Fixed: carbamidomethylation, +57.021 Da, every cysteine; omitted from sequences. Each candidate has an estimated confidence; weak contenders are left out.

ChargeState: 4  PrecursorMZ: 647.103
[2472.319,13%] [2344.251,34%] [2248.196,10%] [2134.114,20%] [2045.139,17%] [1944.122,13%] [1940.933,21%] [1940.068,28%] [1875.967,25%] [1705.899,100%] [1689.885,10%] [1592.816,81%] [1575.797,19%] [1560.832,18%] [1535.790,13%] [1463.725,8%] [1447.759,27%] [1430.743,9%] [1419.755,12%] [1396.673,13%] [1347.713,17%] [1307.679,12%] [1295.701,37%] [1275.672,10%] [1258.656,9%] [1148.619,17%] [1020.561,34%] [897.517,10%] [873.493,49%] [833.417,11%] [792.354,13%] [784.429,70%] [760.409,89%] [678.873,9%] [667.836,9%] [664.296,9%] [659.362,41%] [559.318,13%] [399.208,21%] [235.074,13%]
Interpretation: LGAPLGTFHASLLHCLLPQLSSPR
Certainty: probable
Modifications: only the fixed ones; Chemical formula: C117H189N33O31S; Calculated mass: 2584.3948 Da; Explained intensity: 25%; Observed mass: 2584.383 Da
Ion assignments:
[2472.319,13%](y23) [2344.251,34%](y21) [2248.196,10%](n/a) [2134.114,20%](y19) [2045.139,17%](n/a) [1944.122,13%](n/a) [1940.933,21%](n/a) [1940.068,28%](n/a) [1875.967,25%](n/a) [1705.899,100%](n/a) [1689.885,10%](n/a) [1592.816,81%](n/a) [1575.797,19%](b15) [1560.832,18%](n/a) [1535.790,13%](n/a) [1463.725,8%](n/a) [1447.759,27%](n/a) [1430.743,9%](n/a) [1419.755,12%](n/a) [1396.673,13%](n/a) [1347.713,17%](n/a) [1307.679,12%](y11) [1295.701,37%](n/a) [1275.672,10%](n/a) [1258.656,9%](n/a) [1148.619,17%](b22-H2O++) [1020.561,34%](n/a) [897.517,10%](y8) [873.493,49%](n/a) [833.417,11%](n/a) [792.354,13%](n/a) [784.429,70%](y7) [760.409,89%](n/a) [678.873,9%](n/a) [667.836,9%](n/a) [664.296,9%](n/a) [659.362,41%](y17+++) [559.318,13%](y5) [399.208,21%](n/a) [235.074,13%](n/a)

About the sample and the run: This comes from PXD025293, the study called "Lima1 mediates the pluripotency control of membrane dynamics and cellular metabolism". The analysed material came from Mus musculus. Experimental condition: treatment: proximity-dependent biotinylation of Lima1 interactors; extract: anti-biotin antibody enrichment of biotinylated peptides. Digested with trypsin. Spectrometer: timsTOF Pro. The software merged each recognised isotope cluster into one peak at charge 1.